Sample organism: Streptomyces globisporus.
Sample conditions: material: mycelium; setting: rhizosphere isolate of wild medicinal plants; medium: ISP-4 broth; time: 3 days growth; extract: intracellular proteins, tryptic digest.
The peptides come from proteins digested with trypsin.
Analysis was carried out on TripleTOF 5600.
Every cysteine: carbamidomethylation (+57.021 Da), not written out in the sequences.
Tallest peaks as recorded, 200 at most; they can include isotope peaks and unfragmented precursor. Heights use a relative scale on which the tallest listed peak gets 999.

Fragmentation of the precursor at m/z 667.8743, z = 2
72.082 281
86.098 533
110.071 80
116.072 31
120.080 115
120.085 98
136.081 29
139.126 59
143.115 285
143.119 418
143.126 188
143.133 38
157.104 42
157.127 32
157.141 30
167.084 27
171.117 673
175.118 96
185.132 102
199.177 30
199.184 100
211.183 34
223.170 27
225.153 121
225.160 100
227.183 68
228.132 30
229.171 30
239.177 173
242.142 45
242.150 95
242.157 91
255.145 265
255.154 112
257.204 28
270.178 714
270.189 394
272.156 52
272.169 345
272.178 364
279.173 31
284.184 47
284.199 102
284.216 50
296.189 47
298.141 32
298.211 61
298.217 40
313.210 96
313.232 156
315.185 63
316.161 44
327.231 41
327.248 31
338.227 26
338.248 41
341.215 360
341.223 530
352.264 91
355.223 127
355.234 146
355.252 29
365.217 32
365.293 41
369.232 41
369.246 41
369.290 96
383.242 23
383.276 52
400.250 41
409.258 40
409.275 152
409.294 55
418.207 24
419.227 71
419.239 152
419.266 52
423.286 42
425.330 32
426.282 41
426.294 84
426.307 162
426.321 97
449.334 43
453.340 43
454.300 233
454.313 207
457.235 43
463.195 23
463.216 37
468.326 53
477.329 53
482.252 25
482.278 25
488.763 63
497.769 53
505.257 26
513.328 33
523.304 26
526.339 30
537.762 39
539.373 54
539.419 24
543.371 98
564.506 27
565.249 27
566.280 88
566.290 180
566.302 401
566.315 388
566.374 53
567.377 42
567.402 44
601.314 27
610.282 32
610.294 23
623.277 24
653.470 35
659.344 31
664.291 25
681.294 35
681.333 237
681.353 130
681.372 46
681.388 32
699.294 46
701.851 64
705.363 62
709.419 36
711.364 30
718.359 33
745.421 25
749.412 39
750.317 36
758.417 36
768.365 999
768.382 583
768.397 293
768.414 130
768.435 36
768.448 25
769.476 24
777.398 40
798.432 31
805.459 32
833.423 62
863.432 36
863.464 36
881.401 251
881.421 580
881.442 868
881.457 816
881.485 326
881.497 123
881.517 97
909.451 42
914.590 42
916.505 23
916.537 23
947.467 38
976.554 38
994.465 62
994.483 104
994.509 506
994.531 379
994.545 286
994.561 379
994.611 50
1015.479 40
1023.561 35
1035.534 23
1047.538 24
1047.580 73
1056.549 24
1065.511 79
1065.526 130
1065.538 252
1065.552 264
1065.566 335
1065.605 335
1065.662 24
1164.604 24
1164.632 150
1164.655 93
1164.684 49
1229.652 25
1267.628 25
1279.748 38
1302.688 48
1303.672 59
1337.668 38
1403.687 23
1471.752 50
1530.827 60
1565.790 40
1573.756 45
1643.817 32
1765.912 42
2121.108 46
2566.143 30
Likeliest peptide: GIVALLSDFFPR, probability 99%
Mods: none | Molecular formula: C64H99N15O16 | Precursor error: -4.0 ppm | Backbone bonds with an ion: 10 of 11 | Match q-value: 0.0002 | Protein's organism: Streptomyces globisporus | Observed mass: 1333.734 Da | Residues the ladder does not order: G1-I2
Peak annotations:
175.118	y1
272.169	y2
419.239	y3
566.302	y4
681.333	y5
768.365	y6
881.457	y7
994.531	y8
497.769	y8++
1065.566	y9
1164.632	y10
270.178	b3
341.215	b4
454.300	b5
916.505	b9
255.145	y2-NH3
863.432	y7-H2O
488.763	y8-H2O++
143.119	a2
426.307	a5
298.211	internal-ALL
463.216	internal-LSDF
72.082	imm(V)
86.098	imm(L/I)
120.080	imm(F)